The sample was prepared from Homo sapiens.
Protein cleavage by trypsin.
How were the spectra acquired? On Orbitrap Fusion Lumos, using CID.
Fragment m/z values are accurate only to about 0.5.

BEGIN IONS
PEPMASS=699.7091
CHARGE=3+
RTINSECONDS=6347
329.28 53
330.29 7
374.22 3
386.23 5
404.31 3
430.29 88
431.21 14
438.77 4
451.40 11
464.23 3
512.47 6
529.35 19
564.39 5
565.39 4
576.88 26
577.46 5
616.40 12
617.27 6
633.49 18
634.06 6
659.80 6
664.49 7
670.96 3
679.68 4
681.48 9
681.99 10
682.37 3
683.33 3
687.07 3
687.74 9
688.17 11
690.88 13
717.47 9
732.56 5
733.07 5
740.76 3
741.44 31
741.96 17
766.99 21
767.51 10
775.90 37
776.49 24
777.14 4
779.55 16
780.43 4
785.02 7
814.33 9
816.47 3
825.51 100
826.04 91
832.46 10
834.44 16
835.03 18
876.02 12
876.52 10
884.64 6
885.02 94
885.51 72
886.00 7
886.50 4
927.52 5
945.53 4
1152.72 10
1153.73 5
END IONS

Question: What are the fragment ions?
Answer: y3 (329.28); y4 (430.29); y5 (529.35); y6 (616.40); y7 (717.47); y8 (832.46); y9 (945.53); y12(2+) (659.80); b1 (404.31); b3 (664.49); b4 (779.55); b5 (876.52); b7 (1152.72); b7(2+) (576.88); b8(2+) (633.49); b9(2+) (690.88); b10(2+) (741.44); b11(2+) (785.02); b12(2+) (834.44); b13(2+) (885.02); y9-H2O (927.52); b9-H2O(2+) (681.99); b10-H2O(2+) (732.56); b11-H2O(2+) (775.90); b12-H2O(2+) (825.51); b13-H2O(2+) (876.02); y4+i (431.21); y6+i (617.27); b4+i (780.43); b7+i (1153.73)

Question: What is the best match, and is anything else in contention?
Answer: [TMTpro]-VLFDPFELDTSVTPGR, probability 0.99

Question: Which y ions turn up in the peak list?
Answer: y3, y4, y5, y6, y7, y8, y9 and y12.

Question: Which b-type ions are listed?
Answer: b1, b3, b4, b5, b7, b8, b9, b10, b11, b12 and b13.

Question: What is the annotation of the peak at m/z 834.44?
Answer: Identity of m/z 834.44: b12(2+) - the first 12 residues (VLFDPFELDTSV), charge 2+.

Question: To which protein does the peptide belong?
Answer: Periodic tryptophan protein 2 homolog (PWP2, Q15269), residues 734 to 749.